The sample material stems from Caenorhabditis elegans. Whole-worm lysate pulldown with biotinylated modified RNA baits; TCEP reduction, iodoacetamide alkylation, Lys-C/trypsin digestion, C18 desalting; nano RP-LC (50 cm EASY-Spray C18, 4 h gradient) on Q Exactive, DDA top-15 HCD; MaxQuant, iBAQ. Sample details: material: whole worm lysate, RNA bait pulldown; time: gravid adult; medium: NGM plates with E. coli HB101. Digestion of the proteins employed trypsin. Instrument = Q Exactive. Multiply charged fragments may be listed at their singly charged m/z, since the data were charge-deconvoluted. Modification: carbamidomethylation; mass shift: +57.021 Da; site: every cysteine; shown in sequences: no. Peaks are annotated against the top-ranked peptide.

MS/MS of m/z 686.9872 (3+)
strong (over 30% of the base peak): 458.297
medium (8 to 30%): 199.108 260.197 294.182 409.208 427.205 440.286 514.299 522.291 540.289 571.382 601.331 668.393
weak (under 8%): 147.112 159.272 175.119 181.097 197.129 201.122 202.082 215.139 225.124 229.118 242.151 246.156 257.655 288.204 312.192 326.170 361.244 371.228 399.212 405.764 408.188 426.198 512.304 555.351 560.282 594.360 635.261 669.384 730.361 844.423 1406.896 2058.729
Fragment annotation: 175.119 = y1, 288.204 = y2, 514.299 = y4, 257.655 = y4++, 601.331 = y5, 730.361 = y6, 844.423 = y7, 225.124 = b2-H2O, 594.360 = b5-H2O, 215.139 = a2
ID: EIQKLEDDEDNESPEIR (90%)
PTMs: none | Calculated monoisotopic mass: 2057.9389 Da | Error: +0.4 ppm | Explained intensity: 14% | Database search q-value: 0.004 | Protein's organism: Caenorhabditis elegans